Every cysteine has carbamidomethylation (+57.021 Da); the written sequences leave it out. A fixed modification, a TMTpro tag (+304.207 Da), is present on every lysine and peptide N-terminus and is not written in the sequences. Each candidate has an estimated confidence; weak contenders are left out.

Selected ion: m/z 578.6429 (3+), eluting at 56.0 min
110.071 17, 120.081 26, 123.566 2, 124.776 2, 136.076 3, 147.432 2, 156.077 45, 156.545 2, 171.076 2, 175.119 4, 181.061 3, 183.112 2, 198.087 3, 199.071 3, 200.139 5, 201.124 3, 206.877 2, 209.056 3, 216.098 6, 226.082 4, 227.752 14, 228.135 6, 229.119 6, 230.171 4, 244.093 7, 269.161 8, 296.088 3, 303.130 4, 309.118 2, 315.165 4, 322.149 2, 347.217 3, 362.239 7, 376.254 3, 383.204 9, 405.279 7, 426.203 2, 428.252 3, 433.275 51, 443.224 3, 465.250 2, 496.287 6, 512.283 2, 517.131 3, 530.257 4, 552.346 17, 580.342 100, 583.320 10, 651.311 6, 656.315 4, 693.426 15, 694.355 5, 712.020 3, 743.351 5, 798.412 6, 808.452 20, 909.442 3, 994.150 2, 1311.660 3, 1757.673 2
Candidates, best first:
  GAFIDQSQSLNIH (secure, 99%)
Molecular formula: C70[13C]7H121N19[15N]2O24; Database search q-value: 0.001; From protein: Ribonucleoside-diphosphate reductase large subunit (RRM1, P23921); Protein's organism: Homo sapiens; Measured neutral mass: 1732.907 Da; Peptide ends: one end was not made by the enzyme; Stretches of unproven order: S7-Q8
What each peak is: [(580.34, "b3"), (433.28, "b2"), (156.08, "y1"), (120.08, "immonium F"), (808.45, "b5"), (110.07, "immonium H"), (552.35, "a3"), (693.43, "b4"), (583.32, "y5"), (383.20, "y3"), (269.16, "y2"), (362.24, "b1"), (244.09, "int(DQ)"), (405.28, "a2"), (216.10, "int(QS)"), (798.41, "y7"), (229.12, "int(ID)"), (496.29, "y4"), (228.14, "int(LN)"), (200.14, "int(LN-CO)"), (694.36, "y6-NH3"), (315.17, "int(SLN)"), (303.13, "int(SQS)"), (201.12, "int(SL)"), (909.44, "y8-NH3"), (198.09, "int(QS-H2O)"), (428.25, "int(SLNI)"), (443.22, "int(QSLN)"), (183.11, "int(SL-H2O)")]

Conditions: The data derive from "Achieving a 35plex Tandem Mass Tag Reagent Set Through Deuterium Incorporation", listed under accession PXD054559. Source species: Homo sapiens. Sample details: material: cells. Digestion was done with trypsin. Note that fragmentation was by HCD.